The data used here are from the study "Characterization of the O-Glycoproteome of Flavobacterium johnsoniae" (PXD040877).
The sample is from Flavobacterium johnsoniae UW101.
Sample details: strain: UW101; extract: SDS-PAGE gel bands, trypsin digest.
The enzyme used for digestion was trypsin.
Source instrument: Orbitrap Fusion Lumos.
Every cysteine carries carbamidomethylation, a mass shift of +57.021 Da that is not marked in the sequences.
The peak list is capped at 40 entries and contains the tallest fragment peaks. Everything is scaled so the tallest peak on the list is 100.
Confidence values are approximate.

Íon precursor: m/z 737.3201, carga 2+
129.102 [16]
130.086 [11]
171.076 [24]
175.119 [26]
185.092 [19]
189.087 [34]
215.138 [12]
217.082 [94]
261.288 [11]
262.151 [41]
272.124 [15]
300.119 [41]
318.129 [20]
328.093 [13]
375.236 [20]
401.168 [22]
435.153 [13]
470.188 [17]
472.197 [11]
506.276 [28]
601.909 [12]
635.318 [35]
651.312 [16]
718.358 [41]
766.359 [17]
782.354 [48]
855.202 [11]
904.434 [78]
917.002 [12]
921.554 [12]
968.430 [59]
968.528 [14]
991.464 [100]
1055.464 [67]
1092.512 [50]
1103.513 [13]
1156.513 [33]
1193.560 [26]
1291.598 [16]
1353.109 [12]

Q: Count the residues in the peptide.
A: The peptide is 12 residues long.

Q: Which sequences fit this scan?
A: TDTTSWM(+15.99)EMISR, probable

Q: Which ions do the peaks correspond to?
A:
- 175.12: y1
- 189.09: a2
- 217.08: b2
- 262.15: y2
- 300.12: b3-H2O
- 318.13: b3
- 375.24: y3
- 401.17: b4-H2O
- 506.28: y4
- 635.32: y5
- 718.36: y6-CH4SO
- 782.35: y6
- 904.43: y7-CH4SO
- 968.43: y7
- 991.46: y8-CH4SO
- 1055.46: y8
- 1092.51: y9-CH4SO
- 1156.51: y9
- 1193.56: y10-CH4SO

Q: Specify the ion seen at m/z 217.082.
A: You are looking at b2 at m/z 217.082, which corresponds to the first 2 residues (TD), charge 1+.

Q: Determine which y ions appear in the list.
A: y1, y2, y3, y4, y5, y6, y7, y8 and y9.